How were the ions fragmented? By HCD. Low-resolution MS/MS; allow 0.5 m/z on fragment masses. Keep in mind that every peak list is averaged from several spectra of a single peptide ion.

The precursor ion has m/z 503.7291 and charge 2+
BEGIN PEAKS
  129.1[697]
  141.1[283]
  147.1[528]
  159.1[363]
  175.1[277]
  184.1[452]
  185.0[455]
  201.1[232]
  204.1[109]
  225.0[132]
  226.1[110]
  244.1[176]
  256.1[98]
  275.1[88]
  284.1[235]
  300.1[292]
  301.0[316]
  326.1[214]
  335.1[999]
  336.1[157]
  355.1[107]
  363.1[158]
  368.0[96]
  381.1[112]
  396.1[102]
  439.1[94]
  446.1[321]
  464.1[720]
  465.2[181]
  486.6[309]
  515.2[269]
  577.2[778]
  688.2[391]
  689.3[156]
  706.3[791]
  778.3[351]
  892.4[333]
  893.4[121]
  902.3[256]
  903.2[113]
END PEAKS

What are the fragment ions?
147.1 (y1 +K); 335.1 (y3 +GM); 464.1 (y4 +E); 577.2 (y5 +I); 706.3 (y6 +E); 892.4 (y8 +DA); 301.0 (b3 +NDA); 129.1 (y1-H2O); 284.1 (b3-NH3); 465.2 (y4 13C); 893.4 (y8 13C)

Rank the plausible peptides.
#1 NDAEIEGMK (secure, 99%)

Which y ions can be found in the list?
y1, y3, y4, y5, y6 and y8.

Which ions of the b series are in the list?
b3.

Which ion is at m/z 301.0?
For m/z 301.0, the assignment is b3: the first 3 residues (NDA), charge 1+.

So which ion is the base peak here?
At m/z 335.1 the ion is y3, which denotes the last 3 residues (GMK), charge 1+.